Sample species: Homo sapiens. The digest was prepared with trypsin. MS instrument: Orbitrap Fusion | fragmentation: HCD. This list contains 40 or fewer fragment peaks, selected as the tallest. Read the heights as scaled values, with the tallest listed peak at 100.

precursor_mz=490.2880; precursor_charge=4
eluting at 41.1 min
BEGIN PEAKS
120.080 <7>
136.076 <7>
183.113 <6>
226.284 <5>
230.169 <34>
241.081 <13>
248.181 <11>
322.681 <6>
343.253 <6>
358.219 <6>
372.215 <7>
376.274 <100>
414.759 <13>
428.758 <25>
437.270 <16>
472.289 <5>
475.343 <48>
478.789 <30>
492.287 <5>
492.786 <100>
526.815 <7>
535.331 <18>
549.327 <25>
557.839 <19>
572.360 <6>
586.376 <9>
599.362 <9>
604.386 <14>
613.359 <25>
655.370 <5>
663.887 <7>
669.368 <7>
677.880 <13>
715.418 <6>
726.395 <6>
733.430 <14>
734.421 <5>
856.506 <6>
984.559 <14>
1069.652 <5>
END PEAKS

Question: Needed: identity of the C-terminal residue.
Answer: Lysine (K)

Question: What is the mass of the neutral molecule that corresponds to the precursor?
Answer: Subtract 1.00728 from the m/z and multiply the result by 4: 1957.123 Da.

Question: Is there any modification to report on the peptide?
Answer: Yes: a TMT 6/10/11-plex tag on the N-terminus and a TMT 6/10/11-plex tag on K12.

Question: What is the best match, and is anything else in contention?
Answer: (tmt)-EREVLQLQEEVK(tmt) [near certain]

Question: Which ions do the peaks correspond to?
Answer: 230.169 is cleaved tag | 322.681 is b(3)²⁺ | 372.215 is b(4)²⁺ | 376.274 is y(1) | 428.758 is b(5)²⁺ | 475.343 is y(2) | 478.789 is y(6)-H2O²⁺ | 492.786 is b(6)²⁺ | 549.327 is b(7)²⁺ | 586.376 is y(3)-H2O | 604.386 is y(3) | 613.359 is b(8)²⁺ | 669.368 is b(9)-NH3²⁺ | 677.880 is b(9)²⁺ | 715.418 is y(4)-H2O | 726.395 is b(4)-NH3 | 733.430 is y(4) | 856.506 is b(5) | 984.559 is b(6)

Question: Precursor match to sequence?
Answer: Compared with the calculated m/z (490.2885), the error amounts to -1.1 ppm.

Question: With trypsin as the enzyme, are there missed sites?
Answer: Yes, 1; the enzyme did not cut after R2.